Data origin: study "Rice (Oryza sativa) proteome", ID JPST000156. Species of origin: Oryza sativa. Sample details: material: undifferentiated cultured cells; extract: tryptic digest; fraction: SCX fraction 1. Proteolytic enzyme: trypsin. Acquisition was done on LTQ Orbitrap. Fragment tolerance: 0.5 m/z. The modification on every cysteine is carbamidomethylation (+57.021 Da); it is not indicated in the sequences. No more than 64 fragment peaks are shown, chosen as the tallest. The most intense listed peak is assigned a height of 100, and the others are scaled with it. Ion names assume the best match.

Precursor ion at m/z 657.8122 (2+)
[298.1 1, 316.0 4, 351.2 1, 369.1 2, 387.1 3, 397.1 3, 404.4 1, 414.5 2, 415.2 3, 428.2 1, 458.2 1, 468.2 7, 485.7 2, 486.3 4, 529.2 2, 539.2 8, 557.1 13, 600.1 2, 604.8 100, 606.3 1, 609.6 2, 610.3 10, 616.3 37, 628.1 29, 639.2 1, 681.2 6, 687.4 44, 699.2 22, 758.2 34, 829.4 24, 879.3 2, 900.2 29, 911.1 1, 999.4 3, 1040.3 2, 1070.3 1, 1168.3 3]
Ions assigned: {"316.0": "b3", "397.1": "b4-18", "468.2": "b5-18", "486.3": "b5", "539.2": "b6-18", "557.1": "b6", "600.1": "a7", "610.3": "b7-18", "616.3": "y6", "628.1": "b7", "681.2": "b8-18", "687.4": "y7", "699.2": "b8", "758.2": "y8", "829.4": "y9", "900.2": "y10", "999.4": "y11", "1040.3": "b11", "1168.3": "b13"}
Putative peptide: EDAVAAAAPDEGAK 0.99
Modified residues: none; Precursor error: -0.1 ppm; Share of listed intensity explained: 69%; Bond coverage: 8 of 13; From protein: Membrane steroid-binding protein 1 (MSBP1, Q9FVZ7); Organism: Oryza sativa; Observed mass: 1313.610 Da